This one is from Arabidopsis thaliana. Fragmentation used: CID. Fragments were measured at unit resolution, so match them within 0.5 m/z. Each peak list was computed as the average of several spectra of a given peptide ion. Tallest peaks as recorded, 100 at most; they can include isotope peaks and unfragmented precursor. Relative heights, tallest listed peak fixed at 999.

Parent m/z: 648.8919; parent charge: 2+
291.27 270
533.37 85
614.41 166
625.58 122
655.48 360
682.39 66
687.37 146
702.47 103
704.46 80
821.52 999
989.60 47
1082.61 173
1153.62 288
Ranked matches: {"[+144.1021]-ALFTQVTTK[+144.1021]": "90%"}
Intensity explained: 54%; Cleavages seen: 2 of 8; Protein: Uncharacterized protein At2g37660, chloroplastic (At2g37660, O80934); Protein's organism: Arabidopsis thaliana; Stretches of unproven order: A1-F3, T4-T8
Explained peaks: 291.27 -> y1, 687.37 -> b5-18, 702.47 -> y5-18, 821.52 -> y6, 989.60 -> b8-17